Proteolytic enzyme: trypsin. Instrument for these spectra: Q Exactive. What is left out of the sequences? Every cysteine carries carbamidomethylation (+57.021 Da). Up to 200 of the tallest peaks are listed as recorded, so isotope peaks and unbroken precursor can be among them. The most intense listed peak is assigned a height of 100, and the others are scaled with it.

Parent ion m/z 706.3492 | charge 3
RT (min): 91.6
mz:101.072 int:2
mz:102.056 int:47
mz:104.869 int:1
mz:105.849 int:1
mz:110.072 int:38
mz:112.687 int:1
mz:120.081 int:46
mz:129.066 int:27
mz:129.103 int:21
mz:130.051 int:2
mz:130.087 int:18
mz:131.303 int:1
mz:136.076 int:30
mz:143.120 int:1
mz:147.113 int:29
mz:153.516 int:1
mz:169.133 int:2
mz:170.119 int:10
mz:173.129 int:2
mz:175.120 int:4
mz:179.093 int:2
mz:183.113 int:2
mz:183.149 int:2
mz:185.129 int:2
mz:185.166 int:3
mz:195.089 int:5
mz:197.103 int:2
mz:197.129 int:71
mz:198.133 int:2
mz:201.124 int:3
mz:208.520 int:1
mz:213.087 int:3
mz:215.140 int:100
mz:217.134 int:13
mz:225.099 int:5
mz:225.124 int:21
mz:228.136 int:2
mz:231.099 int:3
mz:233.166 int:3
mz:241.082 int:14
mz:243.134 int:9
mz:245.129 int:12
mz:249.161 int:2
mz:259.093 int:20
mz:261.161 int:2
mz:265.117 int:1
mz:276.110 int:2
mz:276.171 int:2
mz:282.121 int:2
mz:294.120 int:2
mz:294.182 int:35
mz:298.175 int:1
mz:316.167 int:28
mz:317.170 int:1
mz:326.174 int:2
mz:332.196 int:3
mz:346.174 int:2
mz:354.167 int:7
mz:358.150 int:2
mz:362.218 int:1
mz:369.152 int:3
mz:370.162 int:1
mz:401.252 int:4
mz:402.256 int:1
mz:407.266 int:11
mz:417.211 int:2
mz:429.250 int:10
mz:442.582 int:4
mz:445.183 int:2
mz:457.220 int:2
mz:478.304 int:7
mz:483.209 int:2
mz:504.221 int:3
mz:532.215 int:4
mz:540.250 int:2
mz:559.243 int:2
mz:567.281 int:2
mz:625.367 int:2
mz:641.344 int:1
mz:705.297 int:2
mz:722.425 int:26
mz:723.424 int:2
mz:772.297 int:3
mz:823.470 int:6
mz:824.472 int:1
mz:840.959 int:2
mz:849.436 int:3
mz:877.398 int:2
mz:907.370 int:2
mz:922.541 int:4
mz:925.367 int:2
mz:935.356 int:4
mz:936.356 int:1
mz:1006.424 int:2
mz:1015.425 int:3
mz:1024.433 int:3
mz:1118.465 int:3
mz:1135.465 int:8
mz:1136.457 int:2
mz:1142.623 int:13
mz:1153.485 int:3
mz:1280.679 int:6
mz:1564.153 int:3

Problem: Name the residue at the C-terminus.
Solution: The residue is lysine (K).

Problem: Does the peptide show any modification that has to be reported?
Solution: None to report.

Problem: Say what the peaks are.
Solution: a(1) at 102.056; immonium H at 110.072; immonium F at 120.081; y(1)-H2O at 129.103; y(1)-NH3 at 130.087; immonium Y at 136.076; y(1) at 147.113; int(VT-CO) at 173.129; int(VT-H2O) at 183.113; int(AL) at 185.129; int(HG) at 195.089; int(SH-CO) at 197.103; int(VT) at 201.124; a(2) at 215.140; int(PF-CO) at 217.134; int(SH) at 225.099; b(2)-H2O at 225.124; int(EE-CO) at 231.099; int(LF-CO) at 233.166; int(EE-H2O) at 241.082; b(2) at 243.134; int(PF) at 245.129; int(EE) at 259.093; int(LF) at 261.161; y(2)-H2O at 276.171; int(SHG) at 282.121; y(2) at 294.182; int(VTP) at 298.175; int(PFA) at 316.167; int(PFA) iso1 at 317.170; int(FAL) at 332.196; int(TPF) at 346.174; b(3)-H2O at 354.167; int(HGY) at 358.150; int(SSHG) at 369.152; y(3) at 407.266; int(TPFA) at 417.211; int(PFAL) at 429.250; int(SHGY) at 445.183; int(HGYV) at 457.220; y(4) at 478.304; b(4)-H2O at 483.209; y(5) at 625.367; y(6) at 722.425; y(6) iso1 at 723.424; y(7) at 823.470; y(7) iso1 at 824.472; y(8) at 922.541; y(10) at 1142.623

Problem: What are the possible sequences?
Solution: EIEEYSSHGYVTPFALFK
Match confidence: 0.99
Other possibilities: none